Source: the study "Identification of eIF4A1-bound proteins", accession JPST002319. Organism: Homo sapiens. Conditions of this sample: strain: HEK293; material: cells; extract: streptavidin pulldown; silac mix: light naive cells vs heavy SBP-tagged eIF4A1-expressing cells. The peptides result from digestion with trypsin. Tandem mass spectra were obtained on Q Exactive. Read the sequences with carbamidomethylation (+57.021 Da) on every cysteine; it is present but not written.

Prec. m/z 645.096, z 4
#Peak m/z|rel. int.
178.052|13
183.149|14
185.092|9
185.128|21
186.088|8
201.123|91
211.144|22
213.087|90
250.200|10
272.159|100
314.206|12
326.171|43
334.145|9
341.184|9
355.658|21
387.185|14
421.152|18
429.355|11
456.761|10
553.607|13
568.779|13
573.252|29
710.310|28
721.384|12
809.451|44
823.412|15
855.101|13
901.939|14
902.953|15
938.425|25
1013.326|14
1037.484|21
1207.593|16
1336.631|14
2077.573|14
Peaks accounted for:
183.149 → int(IP-CO)
185.092 → y3-H2O(2+)
185.128 → y1
186.088 → int(GQ)
201.123 → b2
211.144 → int(IP)
213.087 → int(PD)
250.200 → int(IK[+8.0142])
272.159 → y2
314.206 → b3
326.171 → int(IPD)
355.658 → y6(2+)
387.185 → y3
568.779 → y10(2+)
573.252 → y5
710.310 → y6
901.939 → y17(2+)
938.425 → y8
1037.484 → y9
1207.593 → y11
1336.631 → y12
Peptide matches:
1. SLIPDIK[+8.0142]PLAGQEAVVDLHADDSR[+10.0083], probability 0.99
Mods: a heavy SILAC label on K7 and a heavy SILAC label on R24 | Backbone bonds with an ion: 13 of 23 | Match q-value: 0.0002 | From protein: Apoptotic chromatin condensation inducer in the nucleus (ACIN1, Q9UKV3) | Position in protein: 873-896